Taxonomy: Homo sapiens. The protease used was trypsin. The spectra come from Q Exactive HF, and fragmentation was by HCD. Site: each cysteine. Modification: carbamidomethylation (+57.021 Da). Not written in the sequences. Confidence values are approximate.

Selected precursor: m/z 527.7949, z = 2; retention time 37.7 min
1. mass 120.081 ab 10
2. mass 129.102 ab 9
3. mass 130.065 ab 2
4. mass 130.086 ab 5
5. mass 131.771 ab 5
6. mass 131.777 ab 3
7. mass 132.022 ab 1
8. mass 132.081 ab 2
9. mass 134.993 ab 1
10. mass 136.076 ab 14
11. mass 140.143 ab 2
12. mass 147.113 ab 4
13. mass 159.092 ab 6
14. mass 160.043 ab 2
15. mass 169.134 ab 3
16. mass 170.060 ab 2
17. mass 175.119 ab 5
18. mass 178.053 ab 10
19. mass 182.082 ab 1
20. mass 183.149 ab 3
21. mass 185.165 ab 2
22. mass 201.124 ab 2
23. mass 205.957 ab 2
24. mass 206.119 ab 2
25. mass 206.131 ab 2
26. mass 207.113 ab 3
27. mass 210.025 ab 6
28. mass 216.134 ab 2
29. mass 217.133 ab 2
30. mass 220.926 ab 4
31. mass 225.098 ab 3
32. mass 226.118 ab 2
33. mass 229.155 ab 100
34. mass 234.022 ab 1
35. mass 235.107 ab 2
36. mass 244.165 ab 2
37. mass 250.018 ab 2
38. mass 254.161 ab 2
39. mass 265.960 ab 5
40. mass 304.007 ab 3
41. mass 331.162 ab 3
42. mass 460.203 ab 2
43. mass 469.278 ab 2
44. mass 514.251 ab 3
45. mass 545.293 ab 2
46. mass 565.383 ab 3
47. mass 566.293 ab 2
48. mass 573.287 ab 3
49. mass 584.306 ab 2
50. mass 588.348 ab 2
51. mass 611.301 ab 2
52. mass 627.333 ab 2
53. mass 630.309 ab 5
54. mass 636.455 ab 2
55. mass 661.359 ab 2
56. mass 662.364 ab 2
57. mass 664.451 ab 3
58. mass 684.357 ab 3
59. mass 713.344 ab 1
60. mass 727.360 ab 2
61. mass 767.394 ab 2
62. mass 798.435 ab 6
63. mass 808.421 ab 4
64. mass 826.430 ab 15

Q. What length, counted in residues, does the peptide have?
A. The peptide has 10 residues.

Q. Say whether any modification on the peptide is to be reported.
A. No, nothing to report.

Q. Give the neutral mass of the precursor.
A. Computed: 1053.575 Da. Method: (m/z − 1.00728) × 2.

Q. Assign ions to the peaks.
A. 216.13 = b2, 229.16 = y2, 331.16 = b3, 460.20 = b4, 545.29 = a5, 573.29 = b5, 630.31 = b6, 727.36 = b7, 798.44 = a8, 808.42 = b8-H2O, 826.43 = b8

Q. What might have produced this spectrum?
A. SKDELGPVPL
Match confidence: confident

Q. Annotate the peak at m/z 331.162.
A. m/z: 331.162 | Ion: b3 | Description: the first 3 residues (SKD), charge 1+

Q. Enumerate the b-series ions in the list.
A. b2, b3, b4, b5, b6, b7 and b8.